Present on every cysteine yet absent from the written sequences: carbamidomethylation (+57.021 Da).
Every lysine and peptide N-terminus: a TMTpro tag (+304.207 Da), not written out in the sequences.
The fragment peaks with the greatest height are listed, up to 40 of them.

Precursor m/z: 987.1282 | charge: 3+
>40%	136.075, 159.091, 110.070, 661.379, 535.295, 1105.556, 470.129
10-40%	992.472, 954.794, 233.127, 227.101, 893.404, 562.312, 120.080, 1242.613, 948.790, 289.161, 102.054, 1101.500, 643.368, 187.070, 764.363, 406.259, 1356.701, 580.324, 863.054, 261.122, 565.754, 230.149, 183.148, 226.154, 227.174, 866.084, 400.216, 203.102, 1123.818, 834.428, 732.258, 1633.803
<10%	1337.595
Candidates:
- TSSVPEY[Phospho]VY[Phospho]NLHLVENDFVGGR (0.55)
- TSS[Phospho]VPEY[Phospho]VYNLHLVENDFVGGR (0.20)
- TS[Phospho]SVPEY[Phospho]VYNLHLVENDFVGGR (0.10)
The peaks do not settle the modification site.
From protein: Plakophilin-2 (PKP2, Q99959) | Species: Homo sapiens | Precursor neutral mass: 2958.363 Da
Peak identities (top candidate): 136.075 imm Y, 110.070 imm H, 661.379 b4-H2O, 535.295 y5, 1105.556 y10, 470.129 int(PEY[Phospho]), 992.472 y9, 227.101 int(PE), 893.404 y8, 562.312 b3-H2O, 120.080 imm F, 1242.613 y11, 289.161 y3, 102.054 imm E, 764.363 y7, 406.259 b1, 580.324 b3

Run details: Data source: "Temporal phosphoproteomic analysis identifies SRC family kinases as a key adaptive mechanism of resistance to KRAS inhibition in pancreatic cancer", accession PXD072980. The sample was prepared from Homo sapiens. Conditions of this sample: strain: Panc 04.03; material: pancreatic cancer cells. The peptides come from proteins digested with trypsin. Fragmentation: HCD; instrument: Orbitrap Exploris 480.